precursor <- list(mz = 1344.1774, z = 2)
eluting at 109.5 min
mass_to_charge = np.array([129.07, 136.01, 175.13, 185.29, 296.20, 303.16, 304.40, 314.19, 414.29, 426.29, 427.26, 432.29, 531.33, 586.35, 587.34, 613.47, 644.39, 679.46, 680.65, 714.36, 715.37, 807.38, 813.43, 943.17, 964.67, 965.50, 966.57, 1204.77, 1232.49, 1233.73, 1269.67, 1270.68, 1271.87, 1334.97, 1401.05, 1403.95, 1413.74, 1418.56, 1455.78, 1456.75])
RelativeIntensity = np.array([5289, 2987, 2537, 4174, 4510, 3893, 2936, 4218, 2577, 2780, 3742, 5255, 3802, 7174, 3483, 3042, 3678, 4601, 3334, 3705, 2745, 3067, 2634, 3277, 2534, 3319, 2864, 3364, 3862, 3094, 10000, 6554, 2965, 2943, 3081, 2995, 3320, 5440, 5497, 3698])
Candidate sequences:
1. VLTLWFDYGHWPDVNEALVEGVK (99%)
Modifications: none
Bond coverage: 10 of 22
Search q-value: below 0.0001
Organism: Homo sapiens
Marked peaks: y3 = 303.16, y4 = 432.29, y5 = 531.33, y6 = 644.39, y12 = 1269.67, y13 = 1455.78, y17++ = 964.67, b3 = 314.19, b4 = 427.26, b5 = 613.47, b10 = 1232.49, b11 = 1418.56, y1-H2O = 129.07, y4-H2O = 414.29, b3-H2O = 296.20, a2 = 185.29, precursor-H2O++ = 1334.97, imm(Y) = 136.01, y12 iso1 = 1270.68, y13 iso1 = 1456.75

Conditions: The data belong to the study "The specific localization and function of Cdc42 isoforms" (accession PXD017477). The sample was obtained from Homo sapiens. Recorded for this sample: strain: HEK; material: cell lysate; extract: GFP-Trap immunoprecipitation, on-bead trypsin/LysC digest; time: 2 days after transfection. Digested with trypsin. Instrument: Orbitrap Fusion, HCD. Fragment masses are of low resolution, good to about 0.5 m/z.